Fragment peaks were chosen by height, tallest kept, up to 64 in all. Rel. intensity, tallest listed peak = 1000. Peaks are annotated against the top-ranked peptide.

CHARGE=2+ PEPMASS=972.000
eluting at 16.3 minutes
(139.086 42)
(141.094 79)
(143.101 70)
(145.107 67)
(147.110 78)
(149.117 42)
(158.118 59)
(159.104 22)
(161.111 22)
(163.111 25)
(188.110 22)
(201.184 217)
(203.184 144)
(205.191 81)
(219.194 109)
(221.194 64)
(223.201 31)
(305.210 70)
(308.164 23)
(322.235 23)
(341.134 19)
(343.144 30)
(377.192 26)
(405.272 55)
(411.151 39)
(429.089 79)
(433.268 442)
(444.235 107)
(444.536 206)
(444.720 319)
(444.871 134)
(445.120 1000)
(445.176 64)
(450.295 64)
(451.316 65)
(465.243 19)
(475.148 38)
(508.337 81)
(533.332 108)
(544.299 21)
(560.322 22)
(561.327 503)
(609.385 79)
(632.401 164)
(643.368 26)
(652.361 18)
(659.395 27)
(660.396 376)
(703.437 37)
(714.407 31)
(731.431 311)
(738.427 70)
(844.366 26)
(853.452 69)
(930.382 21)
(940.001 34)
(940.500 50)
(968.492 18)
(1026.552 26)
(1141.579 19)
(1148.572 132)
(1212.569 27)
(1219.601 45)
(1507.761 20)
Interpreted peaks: y1 +K[iTRAQ8plex] = 451.316; y2 +G = 508.337; y3 +T = 609.385; y4 +E = 738.427; y5 +D = 853.452; y8 +PM[Oxidation]D = 1212.569; b1 +[iTRAQ8plex]-Q = 433.268; b2 +Q = 561.327; b3 +V = 660.396; b4 +A = 731.431; y8-CH4SO = 1148.572; y9-CH4SO = 1219.601; b2-NH3 = 544.299; b3-NH3 = 643.368; b4-NH3 = 714.407; b7-CH4SO = 1026.552; b8-CH4SO = 1141.579; a1 = 405.272; a2 = 533.332; a3 = 632.401; a4 = 703.437; p-CH4SO²⁺ = 940.001; int(PM[Oxidation]DD) = 475.148; tag ion = 305.210; p-CH4SO²⁺+i = 940.500
ID: [iTRAQ8plex]-QQVAPM[Oxidation]DDETGK[iTRAQ8plex] [very strong]
Theoretical neutral mass: 1941.9927 Da
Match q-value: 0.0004
Order not shown by the fragments: P5-D7

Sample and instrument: Material from Rattus rattus was analysed. Protease for the digest: trypsin. These are HCD spectra acquired on LTQ Orbitrap Velos.